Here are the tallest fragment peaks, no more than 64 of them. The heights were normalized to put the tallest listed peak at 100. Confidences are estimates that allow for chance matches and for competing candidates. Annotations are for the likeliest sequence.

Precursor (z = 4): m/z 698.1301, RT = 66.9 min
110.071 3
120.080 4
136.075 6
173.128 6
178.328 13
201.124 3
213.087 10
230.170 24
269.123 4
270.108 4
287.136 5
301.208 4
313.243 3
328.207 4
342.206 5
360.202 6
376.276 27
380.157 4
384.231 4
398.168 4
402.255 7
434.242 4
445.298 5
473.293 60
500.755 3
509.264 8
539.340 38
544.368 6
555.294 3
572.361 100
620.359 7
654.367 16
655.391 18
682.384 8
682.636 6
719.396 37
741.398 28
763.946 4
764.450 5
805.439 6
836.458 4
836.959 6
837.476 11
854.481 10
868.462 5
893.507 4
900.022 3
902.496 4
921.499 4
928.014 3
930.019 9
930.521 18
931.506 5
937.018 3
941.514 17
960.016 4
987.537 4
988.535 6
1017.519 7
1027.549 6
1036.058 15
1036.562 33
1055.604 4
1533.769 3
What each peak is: 376.276 [y1 +K[+229.1629]]; 539.340 [y2 +Y]; 654.367 [y3 +D]; 741.398 [y4 +S]; 854.481 [y5 +L]; 941.514 [y6 +S]; 763.946 [y9^2+ +K[+229.1629]DI]; 837.476 [y10^2+ +F]; 930.019 [y12^2+ +GQ]; 987.537 [y13^2+ +D]; 1036.058 [y14^2+ +P]; 301.208 [b1 +[+229.1629]-A]; 402.255 [b2 +T]; 473.293 [b3 +A]; 572.361 [b4 +V]; 719.396 [b5 +M[+15.9949]]; 868.462 [b12^2+]; 921.499 [y12-NH3^2+]; 1027.549 [y14-NH3^2+]; 445.298 [a3]; 544.368 [a4]; 173.128 [internal IS-CO]; 201.124 [internal IS]; 213.087 [internal PD]; 270.108 [internal PDG]; 398.168 [internal PDGQ]; 620.359 [internal FK[+229.1629]D]; 902.496 [internal PDGQFK[+229.1629]]; 120.080 [F immonium]; 136.075 [Y immonium]; 230.170 [tag ion]; 764.450 [y9^2+ isotope]; 930.521 [y12^2+ isotope]; 1036.562 [y14^2+ isotope]
Hits:
1. [+229.1629]-ATAVM[+15.9949]PDGQFK[+229.1629]DISLSDYK[+229.1629] (confidence 0.99)
Elemental formula: C116[13C]12H204N25[15N]3O38S | Calculated monoisotopic mass: 2788.4926 Da | Error: -0.5 ppm | Backbone bonds with an ion: 16 of 18 | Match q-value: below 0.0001 | Taxon: Homo sapiens | Order taken from the database: G8-Q9, K11-D12

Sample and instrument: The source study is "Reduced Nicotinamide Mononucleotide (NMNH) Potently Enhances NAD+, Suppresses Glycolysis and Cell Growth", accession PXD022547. This sample is of Homo sapiens origin. Conditions of this sample: material: cultured cells. Cleavage enzyme: trypsin. Data were collected with HCD fragmentation on Orbitrap Fusion Lumos.